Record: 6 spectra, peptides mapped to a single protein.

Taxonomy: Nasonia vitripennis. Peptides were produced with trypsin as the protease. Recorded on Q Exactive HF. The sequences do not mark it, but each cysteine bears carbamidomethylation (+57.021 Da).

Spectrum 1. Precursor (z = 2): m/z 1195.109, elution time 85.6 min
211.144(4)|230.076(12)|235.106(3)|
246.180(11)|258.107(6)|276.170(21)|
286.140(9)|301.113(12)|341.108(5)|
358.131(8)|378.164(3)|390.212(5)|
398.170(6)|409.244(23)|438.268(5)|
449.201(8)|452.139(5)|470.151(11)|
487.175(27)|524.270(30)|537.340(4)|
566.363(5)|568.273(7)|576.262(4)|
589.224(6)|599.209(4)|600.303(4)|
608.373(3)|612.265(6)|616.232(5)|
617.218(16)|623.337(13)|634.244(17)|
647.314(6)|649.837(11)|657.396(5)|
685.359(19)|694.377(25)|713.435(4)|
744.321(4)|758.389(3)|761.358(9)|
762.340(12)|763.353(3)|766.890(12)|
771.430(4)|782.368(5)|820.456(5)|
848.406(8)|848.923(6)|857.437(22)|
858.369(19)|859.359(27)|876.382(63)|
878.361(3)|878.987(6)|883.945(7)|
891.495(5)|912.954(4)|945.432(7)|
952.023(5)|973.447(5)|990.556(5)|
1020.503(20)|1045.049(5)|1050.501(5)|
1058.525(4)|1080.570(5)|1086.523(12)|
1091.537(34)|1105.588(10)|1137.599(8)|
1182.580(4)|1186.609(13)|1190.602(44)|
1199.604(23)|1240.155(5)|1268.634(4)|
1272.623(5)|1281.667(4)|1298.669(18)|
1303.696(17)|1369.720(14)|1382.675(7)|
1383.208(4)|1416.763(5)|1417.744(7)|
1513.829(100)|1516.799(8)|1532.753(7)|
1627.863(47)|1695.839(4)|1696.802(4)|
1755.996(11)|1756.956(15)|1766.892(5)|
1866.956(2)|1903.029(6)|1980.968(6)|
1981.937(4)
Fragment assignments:
| m/z | ion |
|---|---|
| 211.144 | internal PL |
| 230.076 | b2 |
| 235.106 | internal AY |
| 246.180 | y2 |
| 258.107 | internal AGE |
| 276.170 | internal FK |
| 286.140 | internal AVD |
| 301.113 | b3 |
| 341.108 | b4-NH3 |
| 358.131 | b4 |
| 378.164 | internal VDY |
| 390.212 | internal FKN |
| 398.170 | internal AYY |
| 409.244 | y3 |
| 438.268 | internal NPLI |
| 449.201 | internal YAVD |
| 470.151 | b5-NH3 |
| 487.175 | b5 |
| 524.270 | y4 |
| 600.303 | b11(2+) |
| 616.232 | b6-H2O |
| 617.218 | b6-NH3 |
| 623.337 | y5 |
| 634.244 | b6 |
| 649.837 | b12(2+) |
| 657.396 | internal PLIVAY |
| 685.359 | b13(2+) |
| 694.377 | y6 |
| 744.321 | b7-H2O |
| 762.340 | b7 |
| 766.890 | b14(2+) |
| 848.406 | b15(2+) |
| 857.437 | y7 |
| 858.369 | b8-H2O |
| 859.359 | b8-NH3 |
| 876.382 | b8 |
| 883.945 | b16(2+) |
| 952.023 | y16(2+) |
| 973.447 | b9 |
| 1020.503 | y8 |
| 1045.049 | y18(2+) |
| 1058.525 | a10 |
| 1080.570 | y19(2+) |
| 1086.523 | b10 |
| 1091.537 | y9 |
| 1137.599 | y20(2+) |
| 1182.580 | b11-NH3 |
| 1186.609 | p-NH3(2+) |
| 1190.602 | y10 |
| 1199.604 | b11 |
| 1298.669 | b12 |
| 1303.696 | y11 |
| 1369.720 | b13 |
| 1416.763 | y12 |
| 1513.829 | y13 |
| 1532.753 | b14 |
| 1627.863 | y14 |
| 1695.839 | b15 |
| 1766.892 | b16 |
| 1903.029 | y16 |
| 1980.968 | b18 |
First choice: DNAGEFKNPLIVAYYAVDYVK
Match confidence: 0.99
Other candidates: none

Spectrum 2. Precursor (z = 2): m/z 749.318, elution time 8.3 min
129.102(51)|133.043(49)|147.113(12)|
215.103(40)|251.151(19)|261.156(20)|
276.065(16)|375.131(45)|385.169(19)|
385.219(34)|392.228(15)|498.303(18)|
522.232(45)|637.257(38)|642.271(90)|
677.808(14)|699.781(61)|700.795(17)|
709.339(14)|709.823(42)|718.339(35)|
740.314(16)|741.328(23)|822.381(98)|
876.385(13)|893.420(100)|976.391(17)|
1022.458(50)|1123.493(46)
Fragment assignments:
| m/z | ion |
|---|---|
| 129.102 | y1-H2O |
| 133.043 | immonium C(cam) |
| 147.113 | y1 |
| 215.103 | b2 |
| 261.156 | y2 |
| 276.065 | internal DC |
| 375.131 | b3 |
| 522.232 | y4 |
| 637.257 | y5 |
| 642.271 | y11(2+) |
| 699.781 | y12(2+) |
| 740.314 | p-H2O(2+) |
| 822.381 | y7 |
| 876.385 | y8-NH3 |
| 893.420 | y8 |
| 976.391 | b9 |
| 1022.458 | y9 |
| 1123.493 | y10 |
First choice: VDCTEAGKDTCNK
Match confidence: 0.99
Other candidates: none

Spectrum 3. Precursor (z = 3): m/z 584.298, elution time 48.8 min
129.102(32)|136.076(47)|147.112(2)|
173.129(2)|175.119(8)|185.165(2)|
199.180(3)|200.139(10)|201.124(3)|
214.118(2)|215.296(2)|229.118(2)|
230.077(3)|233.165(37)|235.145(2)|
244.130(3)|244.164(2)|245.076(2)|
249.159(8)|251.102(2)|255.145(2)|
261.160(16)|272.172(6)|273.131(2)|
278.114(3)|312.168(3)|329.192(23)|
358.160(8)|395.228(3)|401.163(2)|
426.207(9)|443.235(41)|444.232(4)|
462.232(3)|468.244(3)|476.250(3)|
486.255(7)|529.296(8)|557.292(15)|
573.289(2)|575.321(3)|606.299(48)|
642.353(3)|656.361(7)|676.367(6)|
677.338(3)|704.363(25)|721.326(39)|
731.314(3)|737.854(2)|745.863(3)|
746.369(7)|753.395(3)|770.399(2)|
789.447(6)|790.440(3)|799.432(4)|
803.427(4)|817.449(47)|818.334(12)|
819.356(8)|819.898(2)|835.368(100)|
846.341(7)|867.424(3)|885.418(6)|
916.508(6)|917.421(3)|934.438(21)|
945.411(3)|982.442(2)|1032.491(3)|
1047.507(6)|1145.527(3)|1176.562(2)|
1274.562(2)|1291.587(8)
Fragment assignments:
| m/z | ion |
|---|---|
| 136.076 | immonium Y |
| 175.119 | y1 |
| 200.139 | internal AK |
| 214.118 | internal VN |
| 230.077 | internal ND |
| 233.165 | a2 |
| 244.130 | internal KD |
| 245.076 | internal DE |
| 255.145 | y2-NH3 |
| 261.160 | b2 |
| 272.172 | y2 |
| 278.114 | internal YN |
| 312.168 | y3-NH3 |
| 329.192 | y3 |
| 358.160 | internal DEL |
| 426.207 | y4-NH3 |
| 443.235 | y4 |
| 462.232 | internal FAKD |
| 486.255 | internal KDEL |
| 573.289 | b10(2+) |
| 575.321 | b5 |
| 606.299 | y5 |
| 676.367 | a6 |
| 704.363 | b6 |
| 721.326 | y6 |
| 745.863 | y13(2+) |
| 789.447 | a7 |
| 799.432 | b7-H2O |
| 817.449 | b7 |
| 818.334 | y7-NH3 |
| 835.368 | y7 |
| 916.508 | b8 |
| 934.438 | y8 |
| 1176.562 | y10 |
| 1274.562 | y11-NH3 |
| 1291.587 | y11 |
First choice: IFAKDELVNDYNGPR
Match confidence: 0.99
Other candidates: none

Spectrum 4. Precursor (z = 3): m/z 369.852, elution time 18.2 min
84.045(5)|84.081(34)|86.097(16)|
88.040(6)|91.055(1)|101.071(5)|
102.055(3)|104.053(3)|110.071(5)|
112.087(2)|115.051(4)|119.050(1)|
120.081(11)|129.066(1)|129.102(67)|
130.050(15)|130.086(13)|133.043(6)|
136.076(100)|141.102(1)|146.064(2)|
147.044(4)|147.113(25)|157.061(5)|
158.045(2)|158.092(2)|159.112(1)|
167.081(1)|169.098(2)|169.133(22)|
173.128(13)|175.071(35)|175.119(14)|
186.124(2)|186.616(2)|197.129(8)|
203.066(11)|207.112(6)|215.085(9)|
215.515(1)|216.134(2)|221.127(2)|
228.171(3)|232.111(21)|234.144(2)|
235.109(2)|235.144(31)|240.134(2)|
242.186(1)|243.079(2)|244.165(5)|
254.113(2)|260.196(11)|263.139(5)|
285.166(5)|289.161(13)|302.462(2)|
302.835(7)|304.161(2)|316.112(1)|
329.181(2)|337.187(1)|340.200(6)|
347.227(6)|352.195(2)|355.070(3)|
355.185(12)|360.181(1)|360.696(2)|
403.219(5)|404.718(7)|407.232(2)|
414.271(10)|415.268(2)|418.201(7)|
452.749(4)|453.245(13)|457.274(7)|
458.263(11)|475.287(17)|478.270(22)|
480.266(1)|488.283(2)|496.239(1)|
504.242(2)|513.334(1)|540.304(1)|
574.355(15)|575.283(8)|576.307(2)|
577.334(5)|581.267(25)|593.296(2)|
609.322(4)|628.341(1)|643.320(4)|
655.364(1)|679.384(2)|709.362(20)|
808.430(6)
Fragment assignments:
| m/z | ion |
|---|---|
| 84.045 | immonium E-H2O |
| 84.081 | immonium K-NH3 |
| 88.040 | a1 |
| 102.055 | immonium E |
| 112.087 | immonium R-NH3 |
| 136.076 | immonium Y |
| 158.092 | y1-NH3 |
| 175.071 | a2 |
| 175.119 | y1 |
| 203.066 | b2 |
| 289.161 | y3 |
| 355.185 | y6(2+) |
| 404.718 | y7(2+) |
| 418.201 | y4 |
| 453.245 | y8(2+) |
| 488.283 | internal PVKY |
| 581.267 | y5 |
| 709.362 | y6 |
| 808.430 | y7 |
First choice: DSPVKYEGGR
Match confidence: 0.99
Other candidates: none

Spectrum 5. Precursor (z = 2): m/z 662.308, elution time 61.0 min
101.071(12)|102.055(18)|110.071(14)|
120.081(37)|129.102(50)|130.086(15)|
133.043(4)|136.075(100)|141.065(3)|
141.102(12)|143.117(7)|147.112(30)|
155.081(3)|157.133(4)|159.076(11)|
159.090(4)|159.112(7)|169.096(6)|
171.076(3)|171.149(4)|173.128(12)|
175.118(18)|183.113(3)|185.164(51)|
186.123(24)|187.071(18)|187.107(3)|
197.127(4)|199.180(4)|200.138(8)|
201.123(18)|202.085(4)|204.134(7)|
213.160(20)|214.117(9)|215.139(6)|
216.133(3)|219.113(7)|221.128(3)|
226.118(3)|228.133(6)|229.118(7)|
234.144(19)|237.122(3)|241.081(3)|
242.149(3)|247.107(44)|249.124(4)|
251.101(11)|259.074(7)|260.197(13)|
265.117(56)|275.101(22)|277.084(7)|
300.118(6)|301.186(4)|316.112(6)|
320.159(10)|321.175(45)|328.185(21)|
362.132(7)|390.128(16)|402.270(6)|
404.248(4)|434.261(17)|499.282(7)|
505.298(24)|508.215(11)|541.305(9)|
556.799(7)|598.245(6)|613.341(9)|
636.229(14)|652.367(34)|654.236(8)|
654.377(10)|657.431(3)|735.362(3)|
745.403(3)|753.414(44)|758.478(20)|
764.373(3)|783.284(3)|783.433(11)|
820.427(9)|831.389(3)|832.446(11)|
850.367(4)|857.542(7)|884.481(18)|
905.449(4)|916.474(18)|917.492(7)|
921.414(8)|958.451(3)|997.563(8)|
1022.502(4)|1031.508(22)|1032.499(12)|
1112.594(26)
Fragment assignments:
| m/z | ion |
|---|---|
| 102.055 | a1 |
| 120.081 | immonium F |
| 129.102 | y1-H2O |
| 130.086 | y1-NH3 |
| 136.075 | immonium Y |
| 147.112 | y1 |
| 173.128 | internal IS-CO |
| 183.113 | internal IS-H2O |
| 201.123 | internal IS |
| 216.133 | y2-H2O |
| 219.113 | internal FA |
| 221.128 | internal TF-CO |
| 234.144 | y2 |
| 249.124 | internal TF |
| 265.117 | a2 |
| 275.101 | b2-H2O |
| 320.159 | internal TFA |
| 321.175 | y3 |
| 390.128 | b3-H2O |
| 434.261 | y4 |
| 505.298 | y5 |
| 652.367 | y6 |
| 654.236 | b5-H2O |
| 753.414 | y7 |
| 916.474 | y8 |
| 1031.508 | y9 |
First choice: EYDYTFAISSK
Match confidence: 0.99
Other candidates: none
Apparently also in the isolation window: VLDLTELHSLGK [z=2] - y2 204.134, b2 213.160, b3 328.185, y4 404.248, y5 541.305, y7 783.433, y8 884.481, y9 997.563, y10 1112.594

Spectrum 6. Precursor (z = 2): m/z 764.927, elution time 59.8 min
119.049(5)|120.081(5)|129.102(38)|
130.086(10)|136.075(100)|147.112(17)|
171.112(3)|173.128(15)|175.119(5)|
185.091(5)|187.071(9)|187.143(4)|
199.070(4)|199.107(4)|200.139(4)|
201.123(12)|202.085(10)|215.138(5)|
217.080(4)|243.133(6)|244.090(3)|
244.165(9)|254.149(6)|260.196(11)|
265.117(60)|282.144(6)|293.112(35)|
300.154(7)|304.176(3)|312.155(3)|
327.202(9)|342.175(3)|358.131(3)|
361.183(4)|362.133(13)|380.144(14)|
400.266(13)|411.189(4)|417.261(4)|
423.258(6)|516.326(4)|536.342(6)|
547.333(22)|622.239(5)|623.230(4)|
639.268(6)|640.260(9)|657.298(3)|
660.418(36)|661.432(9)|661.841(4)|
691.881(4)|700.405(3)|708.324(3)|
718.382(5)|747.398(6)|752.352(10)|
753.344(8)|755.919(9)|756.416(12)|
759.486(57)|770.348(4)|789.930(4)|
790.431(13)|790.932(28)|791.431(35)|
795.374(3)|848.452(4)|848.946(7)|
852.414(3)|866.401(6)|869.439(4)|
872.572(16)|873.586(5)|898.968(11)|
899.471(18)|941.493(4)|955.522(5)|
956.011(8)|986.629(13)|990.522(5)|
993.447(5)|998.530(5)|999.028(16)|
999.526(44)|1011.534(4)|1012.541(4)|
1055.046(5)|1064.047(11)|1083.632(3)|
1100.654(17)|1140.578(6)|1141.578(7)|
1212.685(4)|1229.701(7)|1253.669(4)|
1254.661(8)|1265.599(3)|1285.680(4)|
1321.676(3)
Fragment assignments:
| m/z | ion |
|---|---|
| 120.081 | immonium F |
| 129.102 | y1-H2O |
| 130.086 | y1-NH3 |
| 147.112 | y1 |
| 187.071 | b2 |
| 244.165 | y2 |
| 282.144 | b3-H2O |
| 300.154 | b3 |
| 327.202 | internal NIV |
| 342.175 | internal NNI |
| 400.266 | y3 |
| 411.189 | b4-H2O |
| 417.261 | internal IFR |
| 516.326 | internal VIFR |
| 547.333 | y4 |
| 639.268 | b6-H2O |
| 640.260 | b6-NH3 |
| 660.418 | y5 |
| 691.881 | b12(2+) |
| 700.405 | y12(2+) |
| 752.352 | b7-H2O |
| 753.344 | b7-NH3 |
| 755.919 | p-H2O(2+) |
| 756.416 | p-NH3(2+) |
| 759.486 | y6 |
| 852.414 | b8-NH3 |
| 869.439 | b8 |
| 872.572 | y7 |
| 1083.632 | y9-NH3 |
| 1100.654 | y9 |
| 1229.701 | y10 |
| 1285.680 | b11 |
First choice: EGLENNIVIFRPK
Match confidence: 0.99
Other candidates: none

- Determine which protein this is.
  Protein disulfide-isomerase (A0A7M7G183).

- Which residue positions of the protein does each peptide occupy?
  VDCTEAGKDTCNK (82-94), IFAKDELVNDYNGPR (105-119), EGLENNIVIFRPK (196-208), DNAGEFKNPLIVAYYAVDYVK (248-268), EYDYTFAISSK (290-300), DSPVKYEGGR (455-464).

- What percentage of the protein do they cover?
  They cover 17% of the protein, 83 of its 498 residues.